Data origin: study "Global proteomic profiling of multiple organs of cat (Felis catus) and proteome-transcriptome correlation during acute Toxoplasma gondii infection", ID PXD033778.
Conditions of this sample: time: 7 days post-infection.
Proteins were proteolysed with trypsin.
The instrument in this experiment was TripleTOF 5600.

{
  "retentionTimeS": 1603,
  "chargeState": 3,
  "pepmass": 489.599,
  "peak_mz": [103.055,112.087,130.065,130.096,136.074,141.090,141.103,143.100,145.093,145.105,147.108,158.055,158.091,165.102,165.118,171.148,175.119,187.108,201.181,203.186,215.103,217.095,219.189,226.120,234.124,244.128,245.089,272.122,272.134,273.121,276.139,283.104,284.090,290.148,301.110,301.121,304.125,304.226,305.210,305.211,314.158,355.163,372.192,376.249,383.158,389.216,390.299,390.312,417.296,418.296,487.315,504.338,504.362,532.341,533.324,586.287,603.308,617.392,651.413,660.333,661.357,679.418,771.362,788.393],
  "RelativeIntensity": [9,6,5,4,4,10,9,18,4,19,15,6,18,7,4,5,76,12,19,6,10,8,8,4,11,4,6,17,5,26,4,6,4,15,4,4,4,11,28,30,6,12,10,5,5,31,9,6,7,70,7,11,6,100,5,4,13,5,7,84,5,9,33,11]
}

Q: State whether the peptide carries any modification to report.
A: Yes, namely an iTRAQ 8-plex tag on the N-terminus.

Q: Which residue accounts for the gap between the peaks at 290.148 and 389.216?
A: The spacing comes out at 99.068. That corresponds to valine (V), residue mass 99.068.

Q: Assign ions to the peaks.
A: y1+ +R (175.119) | y2+ +D (290.148) | y3+ +V (389.216) | y5+ +DV (603.308) | y6+ +G (660.333) | y7+ +Q (788.393) | b1+ +(itraq8)-I (418.296) | b2+ +N (532.341) | b3+ +F (679.418) | y1-NH3+ (158.091) | y2-H2O+ (272.134) | y2-NH3+ (273.121) | y3-NH3+ (372.192) | y5-NH3+ (586.287) | y7-NH3+ (771.362) | a1+ (390.299) | a2+ (504.338) | a3+ (651.413) | internal DV-CO (187.108) | internal DV (215.103) | immonium R-NH3 (112.087) | intact tag (305.211)

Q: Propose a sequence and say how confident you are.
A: (itraq8)-INFQGDVVDR [0.99]